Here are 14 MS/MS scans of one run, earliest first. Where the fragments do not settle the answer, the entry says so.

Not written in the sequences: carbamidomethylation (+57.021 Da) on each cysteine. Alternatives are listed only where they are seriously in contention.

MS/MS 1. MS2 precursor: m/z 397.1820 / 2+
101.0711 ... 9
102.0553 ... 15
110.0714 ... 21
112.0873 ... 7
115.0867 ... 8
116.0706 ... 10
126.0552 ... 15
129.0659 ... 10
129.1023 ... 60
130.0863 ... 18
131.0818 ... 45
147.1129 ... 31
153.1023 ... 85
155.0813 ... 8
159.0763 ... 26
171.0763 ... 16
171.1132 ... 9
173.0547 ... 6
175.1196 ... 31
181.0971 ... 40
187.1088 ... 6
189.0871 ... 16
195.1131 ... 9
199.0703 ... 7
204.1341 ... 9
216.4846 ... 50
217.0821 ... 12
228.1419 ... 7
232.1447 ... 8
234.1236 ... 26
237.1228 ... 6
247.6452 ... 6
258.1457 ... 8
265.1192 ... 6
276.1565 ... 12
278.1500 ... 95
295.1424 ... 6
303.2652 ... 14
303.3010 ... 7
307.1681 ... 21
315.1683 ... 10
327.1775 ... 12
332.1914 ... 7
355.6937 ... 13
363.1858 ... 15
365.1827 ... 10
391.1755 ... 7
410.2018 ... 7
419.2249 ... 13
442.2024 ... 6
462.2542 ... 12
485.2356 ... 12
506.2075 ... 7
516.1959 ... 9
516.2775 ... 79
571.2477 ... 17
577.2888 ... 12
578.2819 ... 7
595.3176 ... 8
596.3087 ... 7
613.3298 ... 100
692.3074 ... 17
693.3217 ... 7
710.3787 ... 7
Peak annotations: 147.11 y1; 276.16 y2; 363.19 y3; 462.25 y4; 577.29 y5; 692.31 y6; 217.08 b2; 129.10 y1-18; 130.09 y1-17; 258.15 y2-18; 199.07 b2-18; 189.09 a2; 102.06 imm(E)
Best hit: TDDVSEK (prob. 90%)
Precursor mass error: -0.9 ppm
Share of listed intensity explained: 20%
Order not fixed by the main ion series: none

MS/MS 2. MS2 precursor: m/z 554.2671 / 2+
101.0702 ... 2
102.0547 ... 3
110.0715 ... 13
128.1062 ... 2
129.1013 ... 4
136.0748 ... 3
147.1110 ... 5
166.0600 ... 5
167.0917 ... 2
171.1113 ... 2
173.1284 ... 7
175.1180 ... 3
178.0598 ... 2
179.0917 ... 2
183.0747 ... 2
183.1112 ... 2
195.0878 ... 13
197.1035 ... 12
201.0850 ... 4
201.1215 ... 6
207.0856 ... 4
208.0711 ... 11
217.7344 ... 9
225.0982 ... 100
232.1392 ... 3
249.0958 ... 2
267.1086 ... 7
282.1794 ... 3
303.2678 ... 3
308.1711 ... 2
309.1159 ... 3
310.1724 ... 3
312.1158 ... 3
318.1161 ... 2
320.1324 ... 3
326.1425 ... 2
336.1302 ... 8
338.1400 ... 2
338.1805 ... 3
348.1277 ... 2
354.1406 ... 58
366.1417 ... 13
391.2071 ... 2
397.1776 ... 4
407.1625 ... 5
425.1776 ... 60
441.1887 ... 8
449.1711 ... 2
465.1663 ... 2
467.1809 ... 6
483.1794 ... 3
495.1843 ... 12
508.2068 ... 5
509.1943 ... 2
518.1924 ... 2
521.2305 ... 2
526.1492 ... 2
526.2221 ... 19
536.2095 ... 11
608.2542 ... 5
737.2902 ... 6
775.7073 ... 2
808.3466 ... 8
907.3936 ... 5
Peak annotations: 175.12 y1; 232.14 y2; 521.23 y5; 608.25 y6; 737.29 y7; 808.35 y8; 907.39 y9; 201.12 b2; 183.11 b2-18; 282.18 b3-18; 173.13 a2; 102.05 imm(E)
Best hit: VTVAESSSDGR (prob. 90%)
Precursor mass error: -0.7 ppm
Share of listed intensity explained: 10%
Order not fixed by the main ion series: V1-T2, S7-D9

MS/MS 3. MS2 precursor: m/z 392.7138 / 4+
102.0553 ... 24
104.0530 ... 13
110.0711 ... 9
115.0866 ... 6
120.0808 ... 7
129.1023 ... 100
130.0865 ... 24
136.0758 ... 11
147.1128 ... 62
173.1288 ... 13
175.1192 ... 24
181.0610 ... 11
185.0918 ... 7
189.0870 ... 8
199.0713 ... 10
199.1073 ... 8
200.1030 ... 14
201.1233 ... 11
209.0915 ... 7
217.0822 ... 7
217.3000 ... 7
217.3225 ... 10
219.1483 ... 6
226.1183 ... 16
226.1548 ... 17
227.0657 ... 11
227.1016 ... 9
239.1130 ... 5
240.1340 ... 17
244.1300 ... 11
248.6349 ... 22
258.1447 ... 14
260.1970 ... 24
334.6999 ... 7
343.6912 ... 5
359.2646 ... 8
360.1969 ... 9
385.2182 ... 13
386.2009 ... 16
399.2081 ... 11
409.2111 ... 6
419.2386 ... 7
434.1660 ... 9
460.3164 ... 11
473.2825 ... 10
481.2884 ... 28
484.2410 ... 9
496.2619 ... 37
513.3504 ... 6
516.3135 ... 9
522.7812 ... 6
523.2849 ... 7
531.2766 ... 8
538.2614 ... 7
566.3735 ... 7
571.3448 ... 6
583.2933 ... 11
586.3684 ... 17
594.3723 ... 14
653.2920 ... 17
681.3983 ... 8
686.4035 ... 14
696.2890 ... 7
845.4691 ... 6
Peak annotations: 147.11 y1; 516.31 y4; 258.14 b2; 484.24 b4; 129.10 y1-18; 130.09 y1-17; 385.22 y3-18; 386.20 y3-17; 240.13 b2-18; 523.28 p(3+); 102.06 imm(E)
Best hit: KEPEPKDEVLQQK (prob. 90%)
Precursor mass error: +0.5 ppm
Share of listed intensity explained: 33%
Order not fixed by the main ion series: K1-E2, P3-E4, P5-V9, L10-Q12
Further peaks fit a co-eluting peptide: RPGIGLSPSHR, 3+, precursor 392.89. Ions: 175.12 y1; 399.21 y3; 481.29 b5; 496.26 y4; 583.29 y5; 594.37 b6

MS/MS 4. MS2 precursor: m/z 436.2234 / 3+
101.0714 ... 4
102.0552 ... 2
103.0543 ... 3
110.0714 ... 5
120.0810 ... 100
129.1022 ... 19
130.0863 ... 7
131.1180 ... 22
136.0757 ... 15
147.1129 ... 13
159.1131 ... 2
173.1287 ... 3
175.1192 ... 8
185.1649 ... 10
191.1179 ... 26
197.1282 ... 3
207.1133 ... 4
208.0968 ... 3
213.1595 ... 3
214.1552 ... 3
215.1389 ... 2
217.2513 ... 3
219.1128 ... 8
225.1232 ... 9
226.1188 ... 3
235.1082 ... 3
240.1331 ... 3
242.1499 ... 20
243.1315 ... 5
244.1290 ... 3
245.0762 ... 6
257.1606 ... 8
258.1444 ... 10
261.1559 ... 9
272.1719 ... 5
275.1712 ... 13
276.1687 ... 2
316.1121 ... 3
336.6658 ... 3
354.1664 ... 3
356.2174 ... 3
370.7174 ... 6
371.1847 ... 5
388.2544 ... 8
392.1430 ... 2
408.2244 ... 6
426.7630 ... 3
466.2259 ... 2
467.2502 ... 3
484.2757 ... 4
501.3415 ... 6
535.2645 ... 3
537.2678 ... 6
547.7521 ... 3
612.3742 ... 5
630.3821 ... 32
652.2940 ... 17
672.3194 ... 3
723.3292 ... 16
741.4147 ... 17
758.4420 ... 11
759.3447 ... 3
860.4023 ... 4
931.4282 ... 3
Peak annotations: 175.12 y1; 535.26 y4; 672.32 y5; 336.67 y5(2+); 759.34 y6; 860.40 y7; 931.43 y8; 466.23 y8(2+); 547.75 y9(2+); 213.16 b2; 185.16 a2; 110.07 imm(H); 136.08 imm(Y)
Best hit: VLYATSHCSLR (prob. 90%)
Precursor mass error: -1.2 ppm
Share of listed intensity explained: 12%
Order not fixed by the main ion series: V1-L2, C8-L10

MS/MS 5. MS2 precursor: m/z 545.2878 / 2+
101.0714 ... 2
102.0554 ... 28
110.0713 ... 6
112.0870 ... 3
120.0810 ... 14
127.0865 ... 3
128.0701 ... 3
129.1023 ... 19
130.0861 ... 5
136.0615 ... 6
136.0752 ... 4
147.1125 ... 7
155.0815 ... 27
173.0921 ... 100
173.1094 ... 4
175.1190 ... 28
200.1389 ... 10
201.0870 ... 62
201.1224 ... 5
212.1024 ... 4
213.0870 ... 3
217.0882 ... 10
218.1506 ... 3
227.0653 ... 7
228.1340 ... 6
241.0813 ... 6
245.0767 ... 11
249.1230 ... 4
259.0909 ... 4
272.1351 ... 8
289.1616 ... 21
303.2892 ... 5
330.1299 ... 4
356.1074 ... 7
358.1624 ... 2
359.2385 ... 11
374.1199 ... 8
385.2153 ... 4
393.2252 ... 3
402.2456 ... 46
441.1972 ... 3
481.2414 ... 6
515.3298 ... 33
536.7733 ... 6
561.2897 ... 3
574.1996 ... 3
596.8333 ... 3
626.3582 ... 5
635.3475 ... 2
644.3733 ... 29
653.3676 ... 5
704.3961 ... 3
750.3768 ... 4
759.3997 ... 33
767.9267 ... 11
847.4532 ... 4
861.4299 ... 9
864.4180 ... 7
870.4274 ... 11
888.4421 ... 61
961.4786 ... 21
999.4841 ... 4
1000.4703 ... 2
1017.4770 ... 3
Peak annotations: 175.12 y1; 393.23 y3; 635.35 y5; 750.38 y6; 864.42 y7; 961.48 y8; 481.24 y8(2+); 536.77 p-17(2+); 102.06 imm(E); 112.09 imm(R-17); 120.08 imm(F)
Best hit: KPNDLEAFR (prob. 90%)
Precursor mass error: -0.4 ppm
Share of listed intensity explained: 16%
Order not fixed by the main ion series: L5-E6, A7-F8

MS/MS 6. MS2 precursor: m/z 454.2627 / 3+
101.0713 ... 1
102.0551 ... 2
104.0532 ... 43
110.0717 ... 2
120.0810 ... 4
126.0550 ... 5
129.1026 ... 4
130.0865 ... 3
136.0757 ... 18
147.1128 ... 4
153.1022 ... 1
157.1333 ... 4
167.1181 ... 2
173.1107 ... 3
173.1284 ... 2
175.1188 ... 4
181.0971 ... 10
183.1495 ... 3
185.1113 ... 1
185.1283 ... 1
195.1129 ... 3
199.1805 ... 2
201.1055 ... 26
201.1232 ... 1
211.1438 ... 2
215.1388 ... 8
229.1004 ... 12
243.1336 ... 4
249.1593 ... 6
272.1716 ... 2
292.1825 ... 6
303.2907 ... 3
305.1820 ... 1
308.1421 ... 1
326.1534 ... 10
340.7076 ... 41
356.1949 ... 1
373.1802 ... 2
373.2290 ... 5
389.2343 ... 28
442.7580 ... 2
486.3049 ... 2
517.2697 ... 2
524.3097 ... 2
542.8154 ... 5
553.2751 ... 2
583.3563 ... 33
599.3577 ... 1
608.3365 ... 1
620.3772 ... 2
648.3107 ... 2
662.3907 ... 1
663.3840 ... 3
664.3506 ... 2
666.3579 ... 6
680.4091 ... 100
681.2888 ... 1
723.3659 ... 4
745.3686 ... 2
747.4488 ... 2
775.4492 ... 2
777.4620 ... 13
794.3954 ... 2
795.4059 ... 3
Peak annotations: 147.11 y1; 747.45 y6; 442.76 y7(2+); 542.82 y9(2+); 599.36 y10(2+); 129.10 y1-18; 130.09 y1-17; 249.16 a2; 110.07 imm(H); 136.08 imm(Y)
Best hit: YISIHRPLAYK (prob. 90%)
Precursor mass error: -0.0 ppm
Share of listed intensity explained: 10%
Order not fixed by the main ion series: S3-I4, R6-Y10
Further peaks fit a co-eluting peptide: MPPPLPTR, 2+, precursor 454.75. Ions: 175.12 y1; 229.10 b2; 326.15 b3; 486.30 y4; 583.36 y5; 680.41 y6; 777.46 y7

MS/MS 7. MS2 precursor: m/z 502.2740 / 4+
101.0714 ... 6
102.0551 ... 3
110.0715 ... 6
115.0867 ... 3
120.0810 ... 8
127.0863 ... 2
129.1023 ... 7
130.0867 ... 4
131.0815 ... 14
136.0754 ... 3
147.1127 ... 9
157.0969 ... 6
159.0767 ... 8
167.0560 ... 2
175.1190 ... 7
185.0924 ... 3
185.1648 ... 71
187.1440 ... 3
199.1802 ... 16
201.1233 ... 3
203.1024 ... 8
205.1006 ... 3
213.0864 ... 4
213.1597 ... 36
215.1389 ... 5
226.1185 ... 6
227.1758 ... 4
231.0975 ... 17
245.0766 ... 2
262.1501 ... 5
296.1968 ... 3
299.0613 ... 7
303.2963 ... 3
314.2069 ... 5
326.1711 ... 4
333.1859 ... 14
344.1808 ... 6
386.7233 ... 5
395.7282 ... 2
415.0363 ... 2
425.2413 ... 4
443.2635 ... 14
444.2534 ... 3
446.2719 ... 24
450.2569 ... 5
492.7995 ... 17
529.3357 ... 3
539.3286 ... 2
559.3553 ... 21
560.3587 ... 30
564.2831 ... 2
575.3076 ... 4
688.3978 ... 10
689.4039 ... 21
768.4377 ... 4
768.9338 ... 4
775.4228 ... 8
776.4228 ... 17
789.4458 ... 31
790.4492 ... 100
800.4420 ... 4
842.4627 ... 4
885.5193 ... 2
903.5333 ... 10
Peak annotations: 147.11 y1; 529.34 y5; 842.46 y8; 768.44 y14(2+); 159.08 b2; 129.10 y1-18; 130.09 y1-17; 131.08 a2; 101.07 imm(Q); 110.07 imm(H); 120.08 imm(F); 768.93 y14(2+) 13C
Best hit: SASPQPAFHLKPDTPVSVK (prob. 90%)
Precursor mass error: +1.8 ppm
Share of listed intensity explained: 12%
Order not fixed by the main ion series: S1-A2, S3-Q5, P6-K11, P12-T14, P15-V18

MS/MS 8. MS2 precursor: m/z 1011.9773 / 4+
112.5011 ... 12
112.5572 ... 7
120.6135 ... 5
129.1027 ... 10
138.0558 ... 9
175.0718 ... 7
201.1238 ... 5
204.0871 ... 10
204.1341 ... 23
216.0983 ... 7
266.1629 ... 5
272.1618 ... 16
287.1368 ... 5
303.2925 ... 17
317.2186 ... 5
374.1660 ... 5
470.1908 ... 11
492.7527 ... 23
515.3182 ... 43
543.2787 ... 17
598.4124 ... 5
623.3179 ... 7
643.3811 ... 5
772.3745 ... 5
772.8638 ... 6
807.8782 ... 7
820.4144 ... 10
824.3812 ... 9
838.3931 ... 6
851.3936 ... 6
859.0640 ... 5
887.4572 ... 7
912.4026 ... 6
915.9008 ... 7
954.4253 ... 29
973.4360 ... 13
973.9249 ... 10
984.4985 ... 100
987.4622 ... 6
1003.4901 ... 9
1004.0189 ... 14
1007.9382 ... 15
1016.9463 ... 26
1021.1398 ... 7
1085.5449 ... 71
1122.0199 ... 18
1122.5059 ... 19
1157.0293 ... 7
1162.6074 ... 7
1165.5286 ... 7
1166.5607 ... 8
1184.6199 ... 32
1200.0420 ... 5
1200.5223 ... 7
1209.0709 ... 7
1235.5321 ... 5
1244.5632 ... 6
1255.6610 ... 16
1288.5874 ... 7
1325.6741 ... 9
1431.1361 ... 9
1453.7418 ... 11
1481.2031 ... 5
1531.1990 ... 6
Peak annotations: 204.13 y2; 317.22 y3; 515.32 y5; 643.38 y6; 887.46 y8; 984.50 y9; 492.75 y9(2+); 1085.54 y10; 543.28 y10(2+); 1184.62 y11; 1255.66 y12; 266.16 b2; 623.32 b5; 838.39 b7; 807.88 b14(2+); 851.39 b15(2+); 915.90 b16(2+); 973.44 b17(2+); 1016.95 b18(2+); 1122.02 b20(2+); 1165.53 b21(2+); 1244.56 b23(2+); 859.06 b24(3+); 1431.14 b27(2+); 954.43 b27(3+); 987.46 b28(3+); 1531.20 b29(2+); 1021.14 b29(3+); 129.10 y1-18; 201.12 y4-17(2+); 1453.74 y14-17; 1007.94 b18-18(2+); 1157.03 b21-17(2+); 1200.04 b22-18(2+); 1200.52 b22-17(2+); 1235.53 b23-18(2+); 175.07 int SS; 216.10 int SQ; 272.16 int AVT; 287.14 int SQA; 374.17 int ASSQ; 470.19 int PDEQ
Best hit: KHEEVSQFKEEGDASEDSPLSSASSQAVTPDEQPTLGK (prob. 99%)
Precursor mass error: +2.0 ppm
Share of listed intensity explained: 76%
Order not fixed by the main ion series: K1-H2, E3-V5, S6-Q7, F8-A14, P19-L20, S22-A23, S25-Q26, D31-E32, P34-T35, G37-K38

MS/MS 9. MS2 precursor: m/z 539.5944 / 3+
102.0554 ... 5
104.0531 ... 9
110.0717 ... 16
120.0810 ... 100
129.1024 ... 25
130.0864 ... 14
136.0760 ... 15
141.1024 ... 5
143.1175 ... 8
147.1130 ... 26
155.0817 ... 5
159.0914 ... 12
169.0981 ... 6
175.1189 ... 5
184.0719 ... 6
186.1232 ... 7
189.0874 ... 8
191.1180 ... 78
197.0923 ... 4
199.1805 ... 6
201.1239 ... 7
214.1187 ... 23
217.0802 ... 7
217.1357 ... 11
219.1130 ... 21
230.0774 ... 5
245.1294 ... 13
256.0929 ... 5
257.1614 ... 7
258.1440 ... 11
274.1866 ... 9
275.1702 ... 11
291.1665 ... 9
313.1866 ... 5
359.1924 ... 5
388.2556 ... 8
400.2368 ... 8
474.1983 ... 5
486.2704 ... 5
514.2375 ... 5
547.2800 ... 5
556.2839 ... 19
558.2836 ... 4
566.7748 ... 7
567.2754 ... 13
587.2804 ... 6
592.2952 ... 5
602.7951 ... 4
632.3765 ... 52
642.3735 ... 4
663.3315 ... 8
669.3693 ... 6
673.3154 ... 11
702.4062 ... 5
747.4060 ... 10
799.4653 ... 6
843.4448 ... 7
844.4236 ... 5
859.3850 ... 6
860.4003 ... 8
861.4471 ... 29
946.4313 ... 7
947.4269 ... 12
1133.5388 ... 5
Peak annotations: 147.11 y1; 129.10 y1-18; 130.09 y1-17; 102.06 imm(E); 104.05 imm(M); 110.07 imm(H); 120.08 imm(F)
Best hit: NNGTAHFLEHMAFK (prob. 60%)
Further peaks fit a co-eluting peptide: AFNDPFIQK, 2+, precursor 540.28. Ions: 219.11 b2; 275.17 y2; 388.26 y3; 632.38 y5; 747.41 y6; 861.45 y7

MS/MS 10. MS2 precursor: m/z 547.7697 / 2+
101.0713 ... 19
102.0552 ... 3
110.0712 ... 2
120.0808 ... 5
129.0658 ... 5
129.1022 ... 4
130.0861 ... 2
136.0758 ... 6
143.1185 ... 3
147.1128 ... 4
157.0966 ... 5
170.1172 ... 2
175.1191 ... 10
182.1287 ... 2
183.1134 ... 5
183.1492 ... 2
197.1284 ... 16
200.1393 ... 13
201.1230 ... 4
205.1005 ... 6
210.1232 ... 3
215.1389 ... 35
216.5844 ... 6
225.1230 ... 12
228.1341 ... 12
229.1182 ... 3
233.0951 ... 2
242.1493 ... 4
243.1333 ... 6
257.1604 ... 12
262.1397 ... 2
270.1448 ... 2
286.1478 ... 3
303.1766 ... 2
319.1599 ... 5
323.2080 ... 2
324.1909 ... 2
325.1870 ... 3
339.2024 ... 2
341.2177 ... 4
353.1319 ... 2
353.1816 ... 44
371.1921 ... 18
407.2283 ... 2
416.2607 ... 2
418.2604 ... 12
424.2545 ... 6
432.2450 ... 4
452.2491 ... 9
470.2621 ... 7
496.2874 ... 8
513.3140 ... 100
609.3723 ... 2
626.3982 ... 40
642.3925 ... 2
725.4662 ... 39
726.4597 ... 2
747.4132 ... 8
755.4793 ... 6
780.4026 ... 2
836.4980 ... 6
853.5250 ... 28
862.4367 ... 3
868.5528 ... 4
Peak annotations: 175.12 y1; 747.41 y6; 862.44 y7; 233.10 b2; 205.10 a2; 120.08 imm(F)
Best hit: TMDPNTLFR (prob. 85%)
Precursor mass error: +2.0 ppm
Share of listed intensity explained: 6%
Order not fixed by the main ion series: T1-M2, P4-F8
Further peaks fit a co-eluting peptide: EIQVIPLQR, 2+, precursor 548.33. Ions: 243.13 b2; 303.18 y2; 371.19 b3; 416.26 y3; 470.26 b4; 513.31 y4; 626.40 y5; 725.47 y6; 853.53 y7

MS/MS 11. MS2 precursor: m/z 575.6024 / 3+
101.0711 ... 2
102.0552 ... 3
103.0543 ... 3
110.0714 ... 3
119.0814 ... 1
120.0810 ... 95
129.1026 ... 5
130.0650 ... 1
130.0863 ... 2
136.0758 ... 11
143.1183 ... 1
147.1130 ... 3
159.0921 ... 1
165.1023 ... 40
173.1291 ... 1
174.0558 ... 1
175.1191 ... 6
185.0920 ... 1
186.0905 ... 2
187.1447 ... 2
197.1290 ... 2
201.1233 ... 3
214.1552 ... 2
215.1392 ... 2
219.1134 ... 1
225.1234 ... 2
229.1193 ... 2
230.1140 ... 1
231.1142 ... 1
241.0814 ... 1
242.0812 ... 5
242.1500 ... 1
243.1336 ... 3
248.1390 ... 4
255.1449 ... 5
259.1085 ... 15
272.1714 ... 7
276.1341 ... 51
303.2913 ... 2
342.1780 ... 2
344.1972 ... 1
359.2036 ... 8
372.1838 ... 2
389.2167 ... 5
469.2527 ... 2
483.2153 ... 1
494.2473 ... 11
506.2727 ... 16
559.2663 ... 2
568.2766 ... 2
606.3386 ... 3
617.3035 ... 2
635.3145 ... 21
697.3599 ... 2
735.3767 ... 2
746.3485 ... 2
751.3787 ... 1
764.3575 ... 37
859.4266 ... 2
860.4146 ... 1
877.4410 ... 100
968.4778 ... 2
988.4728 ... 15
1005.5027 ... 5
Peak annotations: 175.12 y1; 606.34 y5; 735.38 y6; 230.11 b2; 101.07 imm(Q); 102.06 imm(E); 120.08 imm(F)
Best hit: TQETPSAQM(+15.99)EGFLNR (prob. 90%)
Precursor mass error: +1.1 ppm
Share of listed intensity explained: 21%
Order not fixed by the main ion series: T1-Q2, E3-M9, G11-N14

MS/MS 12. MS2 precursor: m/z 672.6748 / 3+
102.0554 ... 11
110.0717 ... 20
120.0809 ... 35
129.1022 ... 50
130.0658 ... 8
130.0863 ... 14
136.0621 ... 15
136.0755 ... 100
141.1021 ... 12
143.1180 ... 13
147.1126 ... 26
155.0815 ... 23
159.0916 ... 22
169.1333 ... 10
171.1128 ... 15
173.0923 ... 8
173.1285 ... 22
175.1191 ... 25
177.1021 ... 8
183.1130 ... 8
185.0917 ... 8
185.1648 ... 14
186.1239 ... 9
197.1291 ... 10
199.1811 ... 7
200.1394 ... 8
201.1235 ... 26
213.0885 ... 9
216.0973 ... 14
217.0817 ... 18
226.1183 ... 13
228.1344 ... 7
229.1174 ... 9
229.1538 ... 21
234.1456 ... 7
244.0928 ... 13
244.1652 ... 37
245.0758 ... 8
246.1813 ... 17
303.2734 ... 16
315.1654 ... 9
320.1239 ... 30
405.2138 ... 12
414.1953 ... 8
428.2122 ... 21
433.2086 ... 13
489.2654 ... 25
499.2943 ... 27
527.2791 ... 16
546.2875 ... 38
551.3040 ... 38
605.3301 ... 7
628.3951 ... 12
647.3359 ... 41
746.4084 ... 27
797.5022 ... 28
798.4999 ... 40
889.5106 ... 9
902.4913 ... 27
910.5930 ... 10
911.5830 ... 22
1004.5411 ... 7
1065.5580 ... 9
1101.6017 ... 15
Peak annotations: 147.11 y1; 234.15 y2; 489.27 y5; 546.29 y6; 647.34 y7; 746.41 y8; 902.49 y10; 1065.56 y11; 173.09 b2; 527.28 b6; 129.10 y1-18; 130.09 y1-17; 315.17 y7-18(2+); 155.08 b2-18; 226.12 b3-18; 120.08 imm(F); 136.08 imm(Y)
Best hit: ATAPVSFNYYGVVTGPSASK (prob. 99%)
Precursor mass error: +1.3 ppm
Share of listed intensity explained: 39%
Order not fixed by the main ion series: A1-T2, A3-S6, F7-Y9, G11-V12, P16-A18

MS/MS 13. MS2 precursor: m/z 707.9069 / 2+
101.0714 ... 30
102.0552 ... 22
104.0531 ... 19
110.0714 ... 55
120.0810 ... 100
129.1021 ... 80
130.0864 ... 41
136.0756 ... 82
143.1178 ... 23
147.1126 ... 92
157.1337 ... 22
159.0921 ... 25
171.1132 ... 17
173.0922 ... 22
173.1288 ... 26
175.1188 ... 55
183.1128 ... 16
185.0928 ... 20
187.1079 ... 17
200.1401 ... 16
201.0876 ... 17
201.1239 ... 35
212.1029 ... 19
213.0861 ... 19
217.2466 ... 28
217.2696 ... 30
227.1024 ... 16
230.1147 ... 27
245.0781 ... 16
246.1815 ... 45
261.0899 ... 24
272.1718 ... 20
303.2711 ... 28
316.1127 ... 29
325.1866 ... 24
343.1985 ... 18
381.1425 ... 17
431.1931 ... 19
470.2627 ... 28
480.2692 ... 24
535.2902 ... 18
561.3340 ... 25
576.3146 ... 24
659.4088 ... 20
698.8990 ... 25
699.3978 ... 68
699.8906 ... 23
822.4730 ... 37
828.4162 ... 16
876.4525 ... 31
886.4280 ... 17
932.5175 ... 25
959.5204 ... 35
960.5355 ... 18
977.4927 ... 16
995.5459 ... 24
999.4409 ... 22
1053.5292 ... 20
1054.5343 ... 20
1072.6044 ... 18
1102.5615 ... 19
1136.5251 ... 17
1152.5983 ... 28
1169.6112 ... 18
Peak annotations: 147.11 y1; 246.18 y2; 659.41 y6; 822.47 y7; 959.52 y8; 480.27 y8(2+); 1072.60 y9; 230.11 b2; 343.20 b3; 129.10 y1-18; 130.09 y1-17; 212.10 b2-18; 213.09 b2-17; 325.19 b3-18; 576.31 b5-17; 1053.53 b9-17; 1152.60 b10-17; 101.07 a1; 698.90 p-18(2+); 699.40 p-17(2+); 173.13 int IS-28; 183.11 int IS-18; 201.12 int IS; 110.07 imm(H); 136.08 imm(Y); 1054.53 b9-17 13C
Best hit: QTLLHYISNVVK (prob. 99%)
Precursor mass error: +0.9 ppm
Share of listed intensity explained: 50%
Order not fixed by the main ion series: Q1-T2, I7-V10

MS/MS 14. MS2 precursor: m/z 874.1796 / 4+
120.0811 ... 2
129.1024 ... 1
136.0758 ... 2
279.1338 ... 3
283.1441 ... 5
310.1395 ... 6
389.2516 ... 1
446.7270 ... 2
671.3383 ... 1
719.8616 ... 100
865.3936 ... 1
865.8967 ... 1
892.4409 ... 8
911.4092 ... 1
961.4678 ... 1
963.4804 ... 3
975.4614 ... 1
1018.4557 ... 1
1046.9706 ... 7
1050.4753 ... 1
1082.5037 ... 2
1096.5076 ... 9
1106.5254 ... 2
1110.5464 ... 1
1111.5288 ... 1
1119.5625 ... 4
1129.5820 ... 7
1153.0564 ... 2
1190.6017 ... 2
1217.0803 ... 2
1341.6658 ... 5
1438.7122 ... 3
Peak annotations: 892.44 y8; 446.73 y8(2+); 963.48 y9; 1119.56 y11; 1190.60 y12; 1110.55 b10; 911.41 b17(2+); 129.10 y1-18; 1341.67 b27-17(2+); 120.08 imm(F)
Best hit: LESLSAESHRPPGNCGEVNGVIAGVAPSVEAFDK (prob. 60%)

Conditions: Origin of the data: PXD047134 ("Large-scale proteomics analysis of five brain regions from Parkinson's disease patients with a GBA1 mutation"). The origin of the sample is Homo sapiens. Sample details: material: brain tissue; clinical group: control. The digestion used trypsin. The instrument was Q Exactive HF, and the fragmentation method was HCD.